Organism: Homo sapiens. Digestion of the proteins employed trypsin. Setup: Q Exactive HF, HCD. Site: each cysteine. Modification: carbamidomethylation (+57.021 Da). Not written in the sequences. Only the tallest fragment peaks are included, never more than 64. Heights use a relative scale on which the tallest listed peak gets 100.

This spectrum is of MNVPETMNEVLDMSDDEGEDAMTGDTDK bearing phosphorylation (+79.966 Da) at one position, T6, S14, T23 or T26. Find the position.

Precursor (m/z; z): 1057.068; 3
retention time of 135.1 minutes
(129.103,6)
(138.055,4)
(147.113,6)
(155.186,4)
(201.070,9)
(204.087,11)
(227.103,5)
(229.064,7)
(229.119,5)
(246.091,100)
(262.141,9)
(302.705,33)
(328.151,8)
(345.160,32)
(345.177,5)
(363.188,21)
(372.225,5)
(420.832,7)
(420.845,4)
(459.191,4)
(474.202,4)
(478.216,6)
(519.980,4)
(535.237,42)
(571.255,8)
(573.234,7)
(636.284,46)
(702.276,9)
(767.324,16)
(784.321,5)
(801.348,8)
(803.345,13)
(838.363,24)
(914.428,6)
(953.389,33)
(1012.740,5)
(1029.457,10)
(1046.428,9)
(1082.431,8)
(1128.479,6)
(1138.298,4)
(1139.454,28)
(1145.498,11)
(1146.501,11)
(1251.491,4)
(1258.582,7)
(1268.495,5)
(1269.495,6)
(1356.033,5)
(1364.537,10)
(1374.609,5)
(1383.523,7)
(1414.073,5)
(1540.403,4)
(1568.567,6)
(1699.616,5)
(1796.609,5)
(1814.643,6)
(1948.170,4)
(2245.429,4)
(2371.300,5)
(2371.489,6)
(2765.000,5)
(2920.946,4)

Modification site S14, peptide MNVPETMNEVLDMS[+79.9663]DDEGEDAMTGDTDK. b_7 at 803.345, b_9 at 1046.428 and b_10 at 1145.498 can be explained by S14 but not by T6. Fits S14, not T23: y_6 at 636.284, y_9 at 953.389 and y_11 at 1139.454. For y_5 at 535.237, y_6 at 636.284 and y_9 at 953.389, S14 gives a match and placement on T26 gives none.

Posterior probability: 99%
Annotation: y_1 (147.113); y_2 (262.141); y_3 (363.188); y_4 (478.216); y_5 (535.237); y_6 (636.284); y_7 (767.324); y_8 (838.363); y_9 (953.389); y_10 (1082.431); y_11 (1139.454); y_12 (1268.495); y_13 (1383.523); b_2 (246.091); b_3 (345.160); b_5 (571.255); b_7 (803.345); b_9 (1046.428); b_10 (1145.498); b_11 (1258.582); y_1-H2O (129.103); y_3-H2O (345.177); b_2-NH3 (229.064); b_10-NH3 (1128.479); PE internal (227.103); EV internal (229.119); PET internal (328.151); PETM internal (459.191); MNEV internal (474.202); PETMN internal (573.234); PETMNE internal (702.276); b_10 iso1 (1146.501); y_12 iso1 (1269.495)